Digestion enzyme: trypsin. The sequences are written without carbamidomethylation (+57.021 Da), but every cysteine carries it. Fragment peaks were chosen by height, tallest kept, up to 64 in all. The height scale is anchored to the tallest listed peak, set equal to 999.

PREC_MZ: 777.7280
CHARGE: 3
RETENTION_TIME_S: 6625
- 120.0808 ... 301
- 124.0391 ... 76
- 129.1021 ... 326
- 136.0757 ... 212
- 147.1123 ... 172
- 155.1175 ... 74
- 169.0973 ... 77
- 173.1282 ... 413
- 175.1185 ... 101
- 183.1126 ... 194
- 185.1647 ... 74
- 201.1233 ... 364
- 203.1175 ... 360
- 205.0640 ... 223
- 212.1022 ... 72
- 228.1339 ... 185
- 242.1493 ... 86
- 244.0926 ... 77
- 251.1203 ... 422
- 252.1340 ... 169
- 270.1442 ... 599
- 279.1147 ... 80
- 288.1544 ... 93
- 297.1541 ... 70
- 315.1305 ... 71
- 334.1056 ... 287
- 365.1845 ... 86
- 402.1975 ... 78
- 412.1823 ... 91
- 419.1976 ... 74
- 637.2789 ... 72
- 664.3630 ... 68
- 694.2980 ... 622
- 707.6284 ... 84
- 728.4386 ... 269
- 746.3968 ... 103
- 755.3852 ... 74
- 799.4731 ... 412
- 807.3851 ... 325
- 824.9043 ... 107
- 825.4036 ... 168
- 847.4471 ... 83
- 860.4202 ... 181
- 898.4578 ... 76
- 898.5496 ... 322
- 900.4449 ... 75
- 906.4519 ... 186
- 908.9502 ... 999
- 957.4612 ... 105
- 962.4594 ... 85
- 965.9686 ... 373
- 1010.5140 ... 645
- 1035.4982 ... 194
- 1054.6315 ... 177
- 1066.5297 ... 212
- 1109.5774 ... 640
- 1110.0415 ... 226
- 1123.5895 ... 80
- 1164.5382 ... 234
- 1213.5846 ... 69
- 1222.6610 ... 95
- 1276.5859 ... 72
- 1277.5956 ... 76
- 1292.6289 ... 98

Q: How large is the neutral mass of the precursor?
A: 2330.162 Da [(m/z − 1.00728) × 3].

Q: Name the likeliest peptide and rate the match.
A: ISSINPAGADLKEEVIGGCCIK
Reliability: 99%
Alternatives: n/a

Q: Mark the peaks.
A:
129.1021 y1-H2O
147.1123 y1
169.0973 int(PA)
173.1282 a2
183.1126 b2-H2O
201.1233 b2
212.1022 int(NP)
228.1339 int(IN)
244.0926 int(GAD)
270.1442 b3-H2O
288.1544 b3
297.1541 int(PAGA)
315.1305 int(AGAD)
402.1975 int(SSIN)
412.1823 int(PAGAD)
637.2789 y5
694.2980 y6
807.3851 y7
824.9043 y15++
825.4036 y15++ isotope
860.4202 y16++
900.4449 y17-NH3++
906.4519 y8
908.9502 y17++
957.4612 y18-NH3++
965.9686 y18++
1035.4982 y9
1164.5382 y10
1292.6289 y11

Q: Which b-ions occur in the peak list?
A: b2 and b3.

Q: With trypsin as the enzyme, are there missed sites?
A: Yes, 1: after K12.